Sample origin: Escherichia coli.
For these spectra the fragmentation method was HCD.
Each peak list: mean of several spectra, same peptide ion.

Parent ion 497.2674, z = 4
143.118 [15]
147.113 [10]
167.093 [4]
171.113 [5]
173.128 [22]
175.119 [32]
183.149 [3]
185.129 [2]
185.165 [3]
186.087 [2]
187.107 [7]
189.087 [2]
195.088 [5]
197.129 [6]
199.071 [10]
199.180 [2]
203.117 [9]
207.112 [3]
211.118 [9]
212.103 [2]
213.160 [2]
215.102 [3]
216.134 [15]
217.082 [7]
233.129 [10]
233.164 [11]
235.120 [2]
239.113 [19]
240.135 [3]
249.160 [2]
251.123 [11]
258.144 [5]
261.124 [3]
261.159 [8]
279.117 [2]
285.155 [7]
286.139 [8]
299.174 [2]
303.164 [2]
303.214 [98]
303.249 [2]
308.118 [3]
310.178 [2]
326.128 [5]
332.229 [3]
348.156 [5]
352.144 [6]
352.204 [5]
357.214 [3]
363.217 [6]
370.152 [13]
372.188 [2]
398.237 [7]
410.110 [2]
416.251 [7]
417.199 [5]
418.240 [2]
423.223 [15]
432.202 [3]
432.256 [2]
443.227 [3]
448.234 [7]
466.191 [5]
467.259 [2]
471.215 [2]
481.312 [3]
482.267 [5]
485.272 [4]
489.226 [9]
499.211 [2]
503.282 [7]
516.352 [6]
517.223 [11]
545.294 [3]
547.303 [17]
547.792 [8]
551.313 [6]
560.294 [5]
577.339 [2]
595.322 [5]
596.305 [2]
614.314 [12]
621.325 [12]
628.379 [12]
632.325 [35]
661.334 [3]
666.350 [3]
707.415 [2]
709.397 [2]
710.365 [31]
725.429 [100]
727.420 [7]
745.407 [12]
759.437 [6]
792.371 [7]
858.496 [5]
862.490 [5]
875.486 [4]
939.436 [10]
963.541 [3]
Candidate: SKSLSELFMTHPPLDKR (99%)
Mods: none | Calculated monoisotopic mass: 1985.0404 Da | Intensity explained: 63% | Backbone bonds with an ion: 14 of 16 | Species: Escherichia coli | Stretches of unproven order: S1-K2, P13-L14
Fragment annotation:
y1	175.12
y2	303.21
y3	418.24
y5	628.38
y6	725.43
y6++	363.22
y7	862.49
y8	963.54
y8++	482.27
y9++	547.79
y10++	621.33
b2	216.13
b3	303.16
b4	416.25
b5	503.28
b6	632.33
b7	745.41
y6-H2O	707.42
b3-H2O	285.16
b3-NH3	286.14
b4-H2O	398.24
b5-H2O	485.27
b6-H2O	614.31
internal SE-CO	189.09
internal SE-H2O	199.07
internal TH-CO	211.12
internal SE	217.08
internal LF-CO	233.16
internal HP	235.12
internal TH	239.11
internal FM-CO	251.12
internal LF	261.16
internal FM	279.12
internal MTH-H2O	352.14
internal LDK	357.21
internal MTH	370.15
internal SLSE	417.20
internal PPLD	423.22
internal FMTH	517.22
internal PPLDK	551.31